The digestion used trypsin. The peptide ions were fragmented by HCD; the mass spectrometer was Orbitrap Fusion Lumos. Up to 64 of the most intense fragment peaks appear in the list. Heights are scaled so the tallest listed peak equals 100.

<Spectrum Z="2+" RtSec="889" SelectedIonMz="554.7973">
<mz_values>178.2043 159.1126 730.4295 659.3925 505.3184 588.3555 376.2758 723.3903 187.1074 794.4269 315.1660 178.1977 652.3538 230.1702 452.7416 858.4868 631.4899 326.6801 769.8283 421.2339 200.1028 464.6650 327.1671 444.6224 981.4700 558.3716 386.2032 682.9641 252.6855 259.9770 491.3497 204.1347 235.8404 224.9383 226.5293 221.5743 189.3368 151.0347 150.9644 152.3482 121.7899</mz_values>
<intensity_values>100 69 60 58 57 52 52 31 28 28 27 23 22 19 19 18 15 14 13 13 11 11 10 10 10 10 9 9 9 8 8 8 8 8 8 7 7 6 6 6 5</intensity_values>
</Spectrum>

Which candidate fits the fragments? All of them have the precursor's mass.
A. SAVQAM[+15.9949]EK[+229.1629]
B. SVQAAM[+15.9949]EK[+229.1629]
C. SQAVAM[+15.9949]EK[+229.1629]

B

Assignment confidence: almost certain, 99%
Matched peaks: a2 159.1126, b2 187.1074, tag ion 230.1702, b3 315.1660, y1 376.2758, b4 386.2032, y6-18^2 452.7416, y2 505.3184, y3-64 588.3555, y3 652.3538, y4-64 659.3925, y4 723.3903, y5-64 730.4295, y5 794.4269, y6-64 858.4868